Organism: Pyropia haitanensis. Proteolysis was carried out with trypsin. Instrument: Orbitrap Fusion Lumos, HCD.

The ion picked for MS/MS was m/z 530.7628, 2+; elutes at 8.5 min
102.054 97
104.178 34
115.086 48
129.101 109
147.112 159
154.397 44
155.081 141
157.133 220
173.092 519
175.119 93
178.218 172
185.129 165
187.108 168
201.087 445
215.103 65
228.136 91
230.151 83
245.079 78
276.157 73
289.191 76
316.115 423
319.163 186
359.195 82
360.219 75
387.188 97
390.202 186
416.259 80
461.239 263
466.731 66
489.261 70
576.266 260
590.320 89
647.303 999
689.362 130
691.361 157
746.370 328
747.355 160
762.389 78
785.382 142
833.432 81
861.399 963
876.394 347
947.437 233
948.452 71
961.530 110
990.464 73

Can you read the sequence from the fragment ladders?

The precursor's neutral mass is 1059.511 Da, given m/z 530.7628 and charge 2+.

The y series is read from the C-terminus and starts from water plus a proton (19.018):
y1 147.112: +128.094 = K
y3 289.191: +142.079 = tentatively A + A
y4 360.219: +71.028 = A
y5 489.261: +129.042 = E
y7 747.355: +258.094 = tentatively E + E
y8 876.394: +129.039 = E
y9 947.437: +71.043 = A
Whole peptide (MH+) minus the last y ion: 113.08 = L/I

From these steps alone: LAE[258.094]EA[142.079]K. Each L may be isoleucine.

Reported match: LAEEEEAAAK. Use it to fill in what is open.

The gap of 258.094 is EE, calculated 258.085.
The gap of 142.079 is AA, calculated 142.074.
The peptide's calculated mass is 1059.508 Da.

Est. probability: 99%
Fragment assignments: y8 at 876.394 | y9 at 947.437 | a2 at 157.133 | b2 at 185.129 | y7 at 747.355 | y1 at 147.112 | y1-H2O at 129.101 | Imm-E at 102.054 | y3 at 289.191 | y4 at 360.219 | y5 at 489.261